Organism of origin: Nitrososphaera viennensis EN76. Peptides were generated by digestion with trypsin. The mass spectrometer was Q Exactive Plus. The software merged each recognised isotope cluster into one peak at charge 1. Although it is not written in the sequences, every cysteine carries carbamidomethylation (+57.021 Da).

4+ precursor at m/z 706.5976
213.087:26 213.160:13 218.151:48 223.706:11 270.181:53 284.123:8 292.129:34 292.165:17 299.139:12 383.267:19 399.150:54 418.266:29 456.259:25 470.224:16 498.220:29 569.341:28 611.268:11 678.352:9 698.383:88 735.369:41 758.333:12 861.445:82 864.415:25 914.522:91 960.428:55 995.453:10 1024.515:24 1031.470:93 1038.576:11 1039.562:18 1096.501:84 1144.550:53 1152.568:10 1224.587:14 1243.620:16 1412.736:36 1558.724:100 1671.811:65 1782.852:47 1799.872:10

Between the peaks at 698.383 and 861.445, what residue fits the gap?
The residue matching the gap of 163.062 is tyrosine (Y), residue mass 163.063.

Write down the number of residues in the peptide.
Residue count: 25.

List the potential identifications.
KNGVGIEYYQLGNYKTMEGMESIAK, secure, 99%

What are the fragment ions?
218.15 -> y2 | 270.18 -> internal VGI | 292.13 -> internal YQ | 292.17 -> internal YK | 418.27 -> y4 | 456.26 -> b5 | 569.34 -> b6 | 678.35 -> y6 | 698.38 -> b7 | 735.37 -> y7 | 861.45 -> b8 | 864.42 -> y8 | 995.45 -> y9 | 1024.52 -> b9 | 1096.50 -> y10 | 1152.57 -> b10 | 1224.59 -> y11 | 1558.72 -> y14 | 1671.81 -> y15 | 1782.85 -> y16-17 | 1799.87 -> y16

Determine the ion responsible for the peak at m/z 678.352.
For m/z 678.352, the assignment is y6: the last 6 residues (MESIAK), charge 1+.

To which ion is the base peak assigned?
m/z: 1558.724 | Ion: y14 | Description: the last 14 residues (GNYKTMEGMESIAK), charge 1+

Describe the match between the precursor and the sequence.
Compared with the calculated m/z (706.5978), the error amounts to -0.2 ppm.

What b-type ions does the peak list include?
b5, b6, b7, b8, b9 and b10.